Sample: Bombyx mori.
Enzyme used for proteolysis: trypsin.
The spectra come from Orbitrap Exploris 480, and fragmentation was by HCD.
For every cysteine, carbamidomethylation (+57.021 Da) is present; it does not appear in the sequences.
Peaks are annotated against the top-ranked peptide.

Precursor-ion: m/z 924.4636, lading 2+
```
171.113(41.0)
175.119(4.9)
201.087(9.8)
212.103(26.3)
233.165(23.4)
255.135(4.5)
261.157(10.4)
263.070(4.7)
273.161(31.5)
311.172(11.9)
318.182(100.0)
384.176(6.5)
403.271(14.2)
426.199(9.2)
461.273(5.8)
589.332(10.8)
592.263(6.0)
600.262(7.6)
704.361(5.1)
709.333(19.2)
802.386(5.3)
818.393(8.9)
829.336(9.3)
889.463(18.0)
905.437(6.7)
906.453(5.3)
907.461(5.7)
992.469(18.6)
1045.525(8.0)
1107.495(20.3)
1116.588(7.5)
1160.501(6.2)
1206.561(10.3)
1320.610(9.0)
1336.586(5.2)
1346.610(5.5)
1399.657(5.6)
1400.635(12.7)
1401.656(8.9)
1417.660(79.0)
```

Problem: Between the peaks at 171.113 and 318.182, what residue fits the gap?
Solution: Delta = 147.069; match: phenylalanine (F) (residue mass 147.068).

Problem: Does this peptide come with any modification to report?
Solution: No modification to report.

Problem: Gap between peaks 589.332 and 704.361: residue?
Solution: The spacing comes out at 115.029. That corresponds to aspartate (D), residue mass 115.027.

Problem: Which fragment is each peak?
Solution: 261.157 -> y2 | 461.273 -> y4 | 589.332 -> y5 | 704.361 -> y6 | 905.437 -> y8 | 992.469 -> y9 | 1107.495 -> y10 | 1206.561 -> y11 | 1320.610 -> y12 | 1417.660 -> y13 | 709.333 -> y13^2 | 171.113 -> b2 | 318.182 -> b3 | 1399.657 -> y13-H2O | 1400.635 -> y13-NH3 | 212.103 -> int(PN) | 311.172 -> int(PNV) | 426.199 -> int(PNVD) | 600.262 -> int(PNVDSS)

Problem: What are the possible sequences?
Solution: VAFIPNVDSSNDQSLNK
Probability: 99%